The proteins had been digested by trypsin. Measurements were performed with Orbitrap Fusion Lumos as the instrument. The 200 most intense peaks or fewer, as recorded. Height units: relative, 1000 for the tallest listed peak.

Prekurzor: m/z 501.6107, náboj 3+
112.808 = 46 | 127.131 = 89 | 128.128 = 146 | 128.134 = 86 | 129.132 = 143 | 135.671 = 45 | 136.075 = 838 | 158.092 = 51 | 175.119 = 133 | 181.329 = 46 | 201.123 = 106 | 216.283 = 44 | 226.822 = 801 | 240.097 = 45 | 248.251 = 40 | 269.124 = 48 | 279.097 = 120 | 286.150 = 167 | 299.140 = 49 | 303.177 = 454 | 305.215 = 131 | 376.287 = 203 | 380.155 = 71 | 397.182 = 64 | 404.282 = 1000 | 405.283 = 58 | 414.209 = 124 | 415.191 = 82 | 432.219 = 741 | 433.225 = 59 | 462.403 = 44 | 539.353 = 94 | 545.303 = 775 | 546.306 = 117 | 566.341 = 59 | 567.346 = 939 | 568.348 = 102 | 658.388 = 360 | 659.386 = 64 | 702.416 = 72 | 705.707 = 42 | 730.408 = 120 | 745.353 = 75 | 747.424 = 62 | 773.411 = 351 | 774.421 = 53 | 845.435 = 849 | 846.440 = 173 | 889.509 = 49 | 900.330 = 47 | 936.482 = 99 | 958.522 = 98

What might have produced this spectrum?
(+304.21)-VYYDLLEQR
ID confidence: high, 99%

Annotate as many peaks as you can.
  127.13 reporter
  128.13 reporter
  128.13 reporter
  129.13 reporter
  136.08 imm(Y)
  158.09 y1-NH3
  175.12 y1
  279.10 int. YD
  286.15 y2-NH3
  303.18 y2
  305.22 tag ion
  376.29 a1
  404.28 b1
  405.28 b1 isotope
  414.21 y3-H2O
  415.19 y3-NH3
  432.22 y3
  433.23 y3 isotope
  539.35 a2
  545.30 y4
  546.31 y4 isotope
  567.35 b2
  568.35 b2 isotope
  658.39 y5
  659.39 y5 isotope
  702.42 a3
  730.41 b3
  773.41 y6
  774.42 y6 isotope
  845.44 b4
  846.44 b4 isotope
  936.48 y7
  958.52 b5

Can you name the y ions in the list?
y1, y2, y3, y4, y5, y6 and y7.

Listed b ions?
b1, b2, b3, b4 and b5.

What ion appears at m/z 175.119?
Peak at m/z 175.119, assigned y1: the last residue (R), charge 1+.

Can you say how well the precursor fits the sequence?
Theoretical m/z 501.6107; mass error +0.1 ppm.